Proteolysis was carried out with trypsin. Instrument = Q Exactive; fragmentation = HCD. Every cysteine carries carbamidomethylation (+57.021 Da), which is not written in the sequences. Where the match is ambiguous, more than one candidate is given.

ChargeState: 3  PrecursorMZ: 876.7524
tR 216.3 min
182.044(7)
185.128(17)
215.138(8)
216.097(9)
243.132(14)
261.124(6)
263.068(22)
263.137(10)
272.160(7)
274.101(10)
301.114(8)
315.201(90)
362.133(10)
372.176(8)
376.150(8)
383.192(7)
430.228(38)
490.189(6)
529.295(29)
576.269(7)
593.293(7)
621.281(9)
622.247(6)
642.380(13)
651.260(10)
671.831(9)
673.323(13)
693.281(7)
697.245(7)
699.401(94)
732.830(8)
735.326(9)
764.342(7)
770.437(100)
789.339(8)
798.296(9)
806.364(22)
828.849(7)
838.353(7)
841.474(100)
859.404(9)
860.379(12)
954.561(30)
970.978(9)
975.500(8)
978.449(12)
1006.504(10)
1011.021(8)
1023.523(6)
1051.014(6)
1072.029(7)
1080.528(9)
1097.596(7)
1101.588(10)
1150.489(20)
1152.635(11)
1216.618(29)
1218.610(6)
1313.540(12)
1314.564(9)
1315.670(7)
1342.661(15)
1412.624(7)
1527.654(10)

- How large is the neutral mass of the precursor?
  Using (m/z − 1.00728) × 3, the mass is 2627.235 Da.

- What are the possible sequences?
  AISEGYNAATGDYVDM[Oxidation]LAAGIVDPAK (0.99)

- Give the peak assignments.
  {"y(9)": 841.474, "y(8)": 770.437, "y(7)": 699.401, "y(3)": 315.201, "y(4)": 430.228, "y(10)": 954.561, "y(5)": 529.295, "y(12)": 1216.618, "b(8)": 806.364, "internal-DM[Oxidation]": 263.068, "b(12)": 1150.489, "b(2)": 185.128, "y(6)": 642.380, "b(10)": 978.449, "b(9)-NH3": 860.379, "b(15)": 1527.654, "internal-VDM[Oxidation]": 362.133, "internal-SEG": 274.101, "y(11)": 1101.588, "internal-YV": 263.137, "b(7)": 735.326, "b(6)": 621.281, "b(8)-NH3": 789.339, "internal-DM[Oxidation]L": 376.150, "b(14)": 1412.624, "b(3)": 272.160, "b(4)-H2O": 383.192, "a(6)": 593.293, "internal-M[Oxidation]L": 261.124}

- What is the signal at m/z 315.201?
  At m/z 315.201: y(3), corresponding to the last 3 residues (PAK), charge 1+.

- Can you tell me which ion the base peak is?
  That's y(9) at m/z 841.474, in other words the last 9 residues (AAGIVDPAK), charge 1+.

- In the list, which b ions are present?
  b2, b3, b6, b7, b8, b10, b12, b14 and b15.